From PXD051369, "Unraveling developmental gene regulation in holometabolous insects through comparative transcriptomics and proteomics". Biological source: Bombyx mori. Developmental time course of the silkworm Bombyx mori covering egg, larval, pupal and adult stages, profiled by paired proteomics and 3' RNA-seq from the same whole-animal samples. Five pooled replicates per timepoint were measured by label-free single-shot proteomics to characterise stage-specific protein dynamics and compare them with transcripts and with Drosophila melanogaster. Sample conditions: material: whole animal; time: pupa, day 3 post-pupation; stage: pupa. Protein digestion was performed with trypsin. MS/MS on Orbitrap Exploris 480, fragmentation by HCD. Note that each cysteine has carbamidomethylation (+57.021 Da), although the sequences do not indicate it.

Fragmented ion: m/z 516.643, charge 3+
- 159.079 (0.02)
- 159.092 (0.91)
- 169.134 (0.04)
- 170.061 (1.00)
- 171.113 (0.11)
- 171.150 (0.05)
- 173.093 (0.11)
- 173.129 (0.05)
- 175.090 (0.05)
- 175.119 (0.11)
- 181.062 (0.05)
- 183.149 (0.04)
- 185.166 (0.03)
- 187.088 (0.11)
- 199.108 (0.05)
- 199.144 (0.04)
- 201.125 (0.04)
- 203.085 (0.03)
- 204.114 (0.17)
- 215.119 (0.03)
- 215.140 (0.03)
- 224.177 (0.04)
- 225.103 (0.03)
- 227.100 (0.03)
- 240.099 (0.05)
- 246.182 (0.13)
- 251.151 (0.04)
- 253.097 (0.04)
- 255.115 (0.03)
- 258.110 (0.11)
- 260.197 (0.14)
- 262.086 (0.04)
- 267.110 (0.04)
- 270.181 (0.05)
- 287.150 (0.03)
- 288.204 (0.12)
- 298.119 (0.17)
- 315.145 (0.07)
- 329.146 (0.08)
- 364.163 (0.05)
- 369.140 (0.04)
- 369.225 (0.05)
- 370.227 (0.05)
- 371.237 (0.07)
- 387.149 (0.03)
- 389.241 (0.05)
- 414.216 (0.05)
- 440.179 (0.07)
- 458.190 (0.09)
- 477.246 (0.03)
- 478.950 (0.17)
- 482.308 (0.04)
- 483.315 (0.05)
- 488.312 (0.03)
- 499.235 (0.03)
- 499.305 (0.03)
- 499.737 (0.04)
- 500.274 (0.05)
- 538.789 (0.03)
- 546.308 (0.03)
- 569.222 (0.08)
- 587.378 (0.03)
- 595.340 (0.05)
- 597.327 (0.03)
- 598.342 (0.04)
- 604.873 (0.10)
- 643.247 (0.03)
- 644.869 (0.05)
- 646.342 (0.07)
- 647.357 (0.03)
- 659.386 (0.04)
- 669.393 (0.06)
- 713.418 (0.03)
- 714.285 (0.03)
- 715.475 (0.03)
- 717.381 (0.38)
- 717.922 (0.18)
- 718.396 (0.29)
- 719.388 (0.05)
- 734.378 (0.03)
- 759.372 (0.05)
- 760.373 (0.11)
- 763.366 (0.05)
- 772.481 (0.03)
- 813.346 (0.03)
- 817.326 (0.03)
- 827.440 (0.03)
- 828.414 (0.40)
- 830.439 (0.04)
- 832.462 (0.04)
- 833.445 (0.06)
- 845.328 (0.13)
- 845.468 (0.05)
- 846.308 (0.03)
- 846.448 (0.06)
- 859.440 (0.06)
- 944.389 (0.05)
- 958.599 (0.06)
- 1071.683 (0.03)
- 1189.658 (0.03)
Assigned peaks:
246.182	y(2)
488.312	y(4)
587.378	y(5)
715.475	y(6)
958.599	y(8)
1071.683	y(9)
604.873	y(10)²⁺
669.393	y(11)²⁺
717.922	y(12)²⁺
478.950	y(12)³⁺
477.246	b(4)
833.445	b(7)
1189.658	b(10)
595.340	b(10)²⁺
183.149	a(2)
ID: LPEHLKDKVEIVK
Reliability: highly likely, 90%
Next best: nothing close
Chemical formula: C71H122N18O20 | Monoisotopic mass: 1546.9083 Da | Bond coverage: 10 of 12 | Protein: NAD(P)-binding domain-containing protein (A0A8R2R8H8) | Residues: 38-50 | Observed mass: 1546.907 Da | Residues the ladder does not order: K6-D7, V12-K13